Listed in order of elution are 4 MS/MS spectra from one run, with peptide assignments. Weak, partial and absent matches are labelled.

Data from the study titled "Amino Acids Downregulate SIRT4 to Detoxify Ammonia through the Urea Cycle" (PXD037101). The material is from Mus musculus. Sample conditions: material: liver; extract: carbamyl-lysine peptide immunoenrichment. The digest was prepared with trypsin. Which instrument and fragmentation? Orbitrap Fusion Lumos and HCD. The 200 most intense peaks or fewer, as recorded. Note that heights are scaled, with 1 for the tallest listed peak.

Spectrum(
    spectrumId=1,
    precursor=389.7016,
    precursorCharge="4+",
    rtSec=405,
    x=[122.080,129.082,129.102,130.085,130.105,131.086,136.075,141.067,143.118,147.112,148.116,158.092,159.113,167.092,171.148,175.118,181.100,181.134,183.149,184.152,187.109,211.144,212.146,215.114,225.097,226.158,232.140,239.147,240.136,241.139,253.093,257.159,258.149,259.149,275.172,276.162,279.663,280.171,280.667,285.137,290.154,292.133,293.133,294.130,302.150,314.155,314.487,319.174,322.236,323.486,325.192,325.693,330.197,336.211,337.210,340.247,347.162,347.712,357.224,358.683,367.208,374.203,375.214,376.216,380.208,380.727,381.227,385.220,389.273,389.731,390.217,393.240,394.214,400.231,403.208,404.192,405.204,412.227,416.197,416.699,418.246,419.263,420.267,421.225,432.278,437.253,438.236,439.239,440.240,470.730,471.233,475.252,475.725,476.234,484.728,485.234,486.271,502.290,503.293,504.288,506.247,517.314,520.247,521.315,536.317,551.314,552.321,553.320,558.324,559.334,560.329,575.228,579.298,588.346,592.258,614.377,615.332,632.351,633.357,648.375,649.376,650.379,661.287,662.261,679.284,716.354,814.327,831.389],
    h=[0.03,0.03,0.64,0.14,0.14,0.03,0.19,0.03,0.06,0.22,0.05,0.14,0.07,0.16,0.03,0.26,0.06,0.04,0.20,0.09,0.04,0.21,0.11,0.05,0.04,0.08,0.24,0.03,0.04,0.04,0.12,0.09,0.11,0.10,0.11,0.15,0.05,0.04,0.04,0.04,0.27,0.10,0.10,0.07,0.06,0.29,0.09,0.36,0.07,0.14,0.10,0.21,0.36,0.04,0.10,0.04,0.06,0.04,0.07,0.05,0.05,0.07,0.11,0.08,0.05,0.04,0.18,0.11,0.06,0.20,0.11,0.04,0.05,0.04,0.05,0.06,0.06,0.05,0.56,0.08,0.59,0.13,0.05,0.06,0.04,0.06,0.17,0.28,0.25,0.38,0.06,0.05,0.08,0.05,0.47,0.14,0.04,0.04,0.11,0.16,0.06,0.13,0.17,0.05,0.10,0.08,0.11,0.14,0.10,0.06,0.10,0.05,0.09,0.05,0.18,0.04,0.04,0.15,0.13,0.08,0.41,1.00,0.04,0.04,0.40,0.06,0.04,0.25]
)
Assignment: RVEH(+57.02)HDHAVVSGR (weak, 55%) or (+57.02)-RVEHHDHAVVSGR (very weak, 15%)
Measured neutral mass: 1554.777 Da
Assignments (first sequence):
y4 418.25
b6²⁺ 416.20
b7²⁺ 484.73
y3 319.17
b4²⁺ 290.15
y1 175.12
b6 831.39
y2 232.14
b8²⁺ 520.25
b7²⁺ M+1 485.23
b7³⁺ 323.49
y1-NH3 158.09
y5 517.31
b3 385.22
b4 579.30
b7-H2O²⁺ 475.73
b6²⁺ M+1 416.70
a3 357.22
b5 716.35
y3-NH3 302.15
b8³⁺ 347.16
b5²⁺ 358.68
y2-NH3 215.11
y6 588.35
b3-H2O 367.21
y4-H2O 400.23
b2-NH3 239.15

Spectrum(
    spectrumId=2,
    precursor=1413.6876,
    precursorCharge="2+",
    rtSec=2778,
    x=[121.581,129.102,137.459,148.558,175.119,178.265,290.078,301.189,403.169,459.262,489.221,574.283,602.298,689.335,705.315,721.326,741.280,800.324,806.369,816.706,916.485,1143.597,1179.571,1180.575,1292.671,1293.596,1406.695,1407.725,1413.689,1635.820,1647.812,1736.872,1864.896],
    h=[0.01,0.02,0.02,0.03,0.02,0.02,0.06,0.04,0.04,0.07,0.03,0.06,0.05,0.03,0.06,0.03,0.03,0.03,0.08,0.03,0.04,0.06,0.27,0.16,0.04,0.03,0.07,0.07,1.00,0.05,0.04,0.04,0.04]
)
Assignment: AKC(+57.02)ELSSSVQTDIN(+0.98)LPYLTMDASGPK (moderate, 70%) or AKC(+57.02)ELSSSVQTDINLPYLTMDASGPK isolated at M+1 (very weak, 10%) or AKC(+57.02)ELSSSVQ(+0.98)TDINLPYLTMDASGPK (very weak, 10%)
Measured neutral mass: 2825.361 Da
Assignments (first sequence):
precursor²⁺ 1413.69
y11 1179.57
y11 M+1 1180.58
y8 806.37
y5 459.26
y6 574.28
y7 705.32
y15 1635.82
b5 602.30
y12 1292.67
y17 1864.90
b15 1647.81
int C(+57.02)EL 403.17
y16 1736.87
y3 301.19
b4 489.22
int PYLTMD 721.33
b6 689.34
y1-H2O 129.10

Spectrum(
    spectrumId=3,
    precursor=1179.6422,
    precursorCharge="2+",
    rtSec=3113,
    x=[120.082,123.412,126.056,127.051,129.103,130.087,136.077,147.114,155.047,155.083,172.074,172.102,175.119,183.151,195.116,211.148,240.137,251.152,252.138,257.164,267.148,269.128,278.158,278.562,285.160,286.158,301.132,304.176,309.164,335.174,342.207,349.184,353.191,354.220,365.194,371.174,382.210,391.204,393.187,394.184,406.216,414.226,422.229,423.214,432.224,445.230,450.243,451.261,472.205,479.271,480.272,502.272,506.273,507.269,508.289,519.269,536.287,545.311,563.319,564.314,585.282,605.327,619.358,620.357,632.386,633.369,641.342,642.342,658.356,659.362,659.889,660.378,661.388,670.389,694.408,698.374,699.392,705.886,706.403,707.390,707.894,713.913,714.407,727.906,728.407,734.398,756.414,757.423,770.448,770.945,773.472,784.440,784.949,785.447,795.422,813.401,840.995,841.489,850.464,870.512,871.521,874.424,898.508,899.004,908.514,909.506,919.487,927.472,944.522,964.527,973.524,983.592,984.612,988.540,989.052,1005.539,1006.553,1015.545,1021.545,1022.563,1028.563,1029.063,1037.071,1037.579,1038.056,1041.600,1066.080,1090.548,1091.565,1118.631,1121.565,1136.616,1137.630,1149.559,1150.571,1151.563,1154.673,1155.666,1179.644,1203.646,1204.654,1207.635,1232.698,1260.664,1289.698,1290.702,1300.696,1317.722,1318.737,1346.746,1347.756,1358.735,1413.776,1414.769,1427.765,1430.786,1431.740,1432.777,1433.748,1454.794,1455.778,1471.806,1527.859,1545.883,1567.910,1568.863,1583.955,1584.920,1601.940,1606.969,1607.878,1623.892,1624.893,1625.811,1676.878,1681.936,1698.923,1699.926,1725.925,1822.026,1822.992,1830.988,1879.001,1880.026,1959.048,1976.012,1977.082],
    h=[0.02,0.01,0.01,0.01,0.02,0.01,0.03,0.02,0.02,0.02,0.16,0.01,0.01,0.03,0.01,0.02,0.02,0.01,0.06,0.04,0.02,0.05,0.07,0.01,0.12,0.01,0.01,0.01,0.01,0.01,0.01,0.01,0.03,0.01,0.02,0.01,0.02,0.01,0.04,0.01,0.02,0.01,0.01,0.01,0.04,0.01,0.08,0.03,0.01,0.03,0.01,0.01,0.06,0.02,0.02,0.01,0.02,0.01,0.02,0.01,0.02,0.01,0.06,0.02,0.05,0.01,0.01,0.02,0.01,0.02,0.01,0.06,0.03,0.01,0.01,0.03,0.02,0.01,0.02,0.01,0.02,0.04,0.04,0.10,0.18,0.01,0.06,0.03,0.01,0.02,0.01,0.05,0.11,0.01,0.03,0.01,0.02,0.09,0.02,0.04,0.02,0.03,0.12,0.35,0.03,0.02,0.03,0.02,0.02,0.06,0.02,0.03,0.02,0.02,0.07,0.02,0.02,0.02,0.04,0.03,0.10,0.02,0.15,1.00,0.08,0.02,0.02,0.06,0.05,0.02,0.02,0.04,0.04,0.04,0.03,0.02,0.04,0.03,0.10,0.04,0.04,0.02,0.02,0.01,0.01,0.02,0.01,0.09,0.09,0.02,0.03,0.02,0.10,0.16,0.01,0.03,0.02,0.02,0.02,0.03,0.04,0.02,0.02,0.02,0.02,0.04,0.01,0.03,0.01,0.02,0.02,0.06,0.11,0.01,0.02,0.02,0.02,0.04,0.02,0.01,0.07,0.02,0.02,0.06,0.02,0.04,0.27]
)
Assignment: GNLPPGPTPLPIIGN(+0.98)YHLIDMK (moderate, 80%) or GNLPPGPTPLPIIGNYHLIDMK isolated at M+1 (very weak, 10%)
Measured neutral mass: 2357.270 Da
Assignments (first sequence):
y19²⁺ 1037.58
y18 1977.08
y12 1414.77
b2 172.07
b3 285.16
y14 1624.89
precursor²⁺ 1179.64
y19-H2O²⁺ 1028.56
y11 1317.72
y11 M+1 1318.74
int PPGPT 450.24
y2 278.16
y18²⁺ 989.05
y16 1822.99
int PPG 252.14
y17 1880.03
y6 756.41
y5 619.36
y4 506.27
y3 393.19
a3 257.16
b12 1154.67
b5 479.27
y6 M+1 757.42
imm Y 136.08
y7 919.49
y19-H2O²⁺ M+1 1029.06
y18-H2O 1959.05
b4-NH3 365.19
b6 536.29
y5 M+1 620.36
b4 382.21
b10 944.52
y15 1725.93
b2-NH3 155.05
y1 147.11
y11²⁺ 659.36
b3-H2O 267.15
y1-H2O 129.10
y13 1527.86
y14-NH3 1607.88
b11 1041.60
y12²⁺ 707.89
a8 706.40
y11-NH3 1300.70
a4 354.22
b5 M+1 480.27
b6-NH3 519.27
int LID 342.21
b8 734.40
y1-NH3 130.09

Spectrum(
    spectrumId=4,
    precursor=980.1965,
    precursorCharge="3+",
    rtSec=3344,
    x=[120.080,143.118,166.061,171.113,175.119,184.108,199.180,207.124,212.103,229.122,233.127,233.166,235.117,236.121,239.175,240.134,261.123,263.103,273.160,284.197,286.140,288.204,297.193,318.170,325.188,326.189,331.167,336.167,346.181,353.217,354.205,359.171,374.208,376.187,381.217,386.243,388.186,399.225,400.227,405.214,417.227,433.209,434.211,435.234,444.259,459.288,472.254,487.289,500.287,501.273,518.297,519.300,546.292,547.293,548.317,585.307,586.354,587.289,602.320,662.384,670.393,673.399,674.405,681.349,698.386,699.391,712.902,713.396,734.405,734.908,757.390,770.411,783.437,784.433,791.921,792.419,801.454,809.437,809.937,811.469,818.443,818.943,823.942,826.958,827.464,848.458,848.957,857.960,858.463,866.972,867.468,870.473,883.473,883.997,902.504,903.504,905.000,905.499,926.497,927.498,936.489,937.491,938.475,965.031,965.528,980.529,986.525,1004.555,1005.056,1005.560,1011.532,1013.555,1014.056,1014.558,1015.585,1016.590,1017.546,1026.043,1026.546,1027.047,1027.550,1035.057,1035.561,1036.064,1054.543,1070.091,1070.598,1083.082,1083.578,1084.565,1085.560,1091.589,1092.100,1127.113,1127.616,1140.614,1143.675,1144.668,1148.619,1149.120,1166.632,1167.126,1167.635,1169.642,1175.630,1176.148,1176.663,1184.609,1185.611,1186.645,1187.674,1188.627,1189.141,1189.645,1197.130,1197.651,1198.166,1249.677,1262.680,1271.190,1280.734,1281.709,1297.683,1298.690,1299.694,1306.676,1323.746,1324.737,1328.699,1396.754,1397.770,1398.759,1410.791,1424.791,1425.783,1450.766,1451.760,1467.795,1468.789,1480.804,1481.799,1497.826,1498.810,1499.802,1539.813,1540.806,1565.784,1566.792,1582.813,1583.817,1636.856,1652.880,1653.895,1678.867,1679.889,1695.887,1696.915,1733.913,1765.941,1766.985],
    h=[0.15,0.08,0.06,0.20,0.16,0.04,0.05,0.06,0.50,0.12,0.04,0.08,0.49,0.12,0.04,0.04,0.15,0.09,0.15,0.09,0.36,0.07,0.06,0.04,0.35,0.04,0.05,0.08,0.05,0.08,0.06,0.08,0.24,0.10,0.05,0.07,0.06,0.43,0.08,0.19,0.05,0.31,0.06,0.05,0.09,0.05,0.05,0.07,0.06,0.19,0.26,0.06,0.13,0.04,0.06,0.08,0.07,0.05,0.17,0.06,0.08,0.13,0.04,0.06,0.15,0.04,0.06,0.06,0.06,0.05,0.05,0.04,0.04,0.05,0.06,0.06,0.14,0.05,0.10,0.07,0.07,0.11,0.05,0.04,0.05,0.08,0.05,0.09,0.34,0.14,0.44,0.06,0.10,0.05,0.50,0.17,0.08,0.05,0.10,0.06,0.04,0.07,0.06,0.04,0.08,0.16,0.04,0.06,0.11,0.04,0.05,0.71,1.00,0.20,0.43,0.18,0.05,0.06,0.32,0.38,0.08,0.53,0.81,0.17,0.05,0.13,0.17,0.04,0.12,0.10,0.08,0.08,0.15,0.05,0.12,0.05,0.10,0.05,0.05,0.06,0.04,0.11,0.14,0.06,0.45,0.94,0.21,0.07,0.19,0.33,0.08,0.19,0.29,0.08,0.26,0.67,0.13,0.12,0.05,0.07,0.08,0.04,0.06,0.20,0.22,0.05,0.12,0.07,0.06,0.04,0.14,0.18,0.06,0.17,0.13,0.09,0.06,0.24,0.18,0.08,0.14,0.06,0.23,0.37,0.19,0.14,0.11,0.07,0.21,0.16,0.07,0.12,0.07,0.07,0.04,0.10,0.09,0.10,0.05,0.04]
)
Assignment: no confident match
Measured neutral mass: 2937.568 Da